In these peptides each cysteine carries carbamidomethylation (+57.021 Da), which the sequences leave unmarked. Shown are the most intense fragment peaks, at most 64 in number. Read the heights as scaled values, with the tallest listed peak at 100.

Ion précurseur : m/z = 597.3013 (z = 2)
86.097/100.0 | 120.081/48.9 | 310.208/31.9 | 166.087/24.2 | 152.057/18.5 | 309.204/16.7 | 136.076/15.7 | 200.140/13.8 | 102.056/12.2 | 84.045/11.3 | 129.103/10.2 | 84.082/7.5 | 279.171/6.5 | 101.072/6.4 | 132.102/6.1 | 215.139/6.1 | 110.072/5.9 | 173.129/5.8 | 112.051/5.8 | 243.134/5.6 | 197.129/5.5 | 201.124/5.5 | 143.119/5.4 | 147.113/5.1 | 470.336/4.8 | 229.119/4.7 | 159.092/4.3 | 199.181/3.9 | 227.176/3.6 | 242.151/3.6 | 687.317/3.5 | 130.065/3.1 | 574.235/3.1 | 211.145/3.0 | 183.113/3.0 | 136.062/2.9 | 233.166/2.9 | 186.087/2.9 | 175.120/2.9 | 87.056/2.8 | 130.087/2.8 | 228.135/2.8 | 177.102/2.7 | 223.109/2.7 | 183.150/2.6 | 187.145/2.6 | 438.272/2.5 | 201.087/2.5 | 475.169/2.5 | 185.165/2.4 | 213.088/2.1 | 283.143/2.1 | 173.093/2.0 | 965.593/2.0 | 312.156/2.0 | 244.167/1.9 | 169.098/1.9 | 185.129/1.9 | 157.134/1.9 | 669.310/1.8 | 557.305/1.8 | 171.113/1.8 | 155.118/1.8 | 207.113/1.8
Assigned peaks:
imm(L/I)	86.097
imm(F)	120.081
y1+	166.087
imm(E)	102.056
imm(E-H2O)	84.045
y2+	279.171
int EL-CO	215.139
a2+	173.129
int EL	243.134
b2+	201.124
int DI	229.119
b6+	687.317
b5+	574.235
b2-H2O+	183.113
int TEED	475.169
b3-H2O+	312.156
b6-H2O+	669.310
Possible peptides:
#1 VTEEDIVELF: more likely than not

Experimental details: Sample species: Mus musculus. Islets (~100 per mouse) lysed in RIPA, ethanol-precipitated, reduced/alkylated (TCEP/CAA), trypsin digested; nanoLC on 50 cm C18 column, 180 min gradient, Q Exactive Plus, top-10 data-dependent HCD, triplicate injections. Sample details: strain: NOD; material: pancreatic islets. Digestion protease: trypsin. The peak lists were processed by MaxQuant, which moves fragments of known charge to their 1+ m/z.